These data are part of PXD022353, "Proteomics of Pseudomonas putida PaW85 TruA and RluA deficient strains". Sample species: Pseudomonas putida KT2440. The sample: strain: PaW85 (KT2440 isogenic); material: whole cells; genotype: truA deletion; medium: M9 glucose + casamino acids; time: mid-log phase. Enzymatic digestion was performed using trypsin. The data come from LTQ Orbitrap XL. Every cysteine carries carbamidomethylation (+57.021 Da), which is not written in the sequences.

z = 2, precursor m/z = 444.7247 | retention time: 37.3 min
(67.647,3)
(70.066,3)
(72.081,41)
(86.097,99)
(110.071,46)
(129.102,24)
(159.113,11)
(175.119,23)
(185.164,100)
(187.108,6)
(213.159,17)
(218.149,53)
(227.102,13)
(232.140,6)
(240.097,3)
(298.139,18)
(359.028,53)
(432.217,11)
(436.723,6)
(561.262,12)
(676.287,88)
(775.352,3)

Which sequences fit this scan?
1. LVDEAEGR - 0.99

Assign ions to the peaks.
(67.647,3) ?
(70.066,3) ?
(72.081,41) immonium V
(86.097,99) immonium L/I
(110.071,46) ?
(129.102,24) ?
(159.113,11) ?
(175.119,23) y1
(185.164,100) a2
(187.108,6) ?
(213.159,17) b2
(218.149,53) ?
(227.102,13) ?
(232.140,6) y2
(240.097,3) ?
(298.139,18) ?
(359.028,53) ?
(432.217,11) y4
(436.723,6) ?
(561.262,12) y5
(676.287,88) y6
(775.352,3) y7

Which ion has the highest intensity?
That's a2 at m/z 185.164, in other words the first 2 residues (LV), charge 1+, minus CO.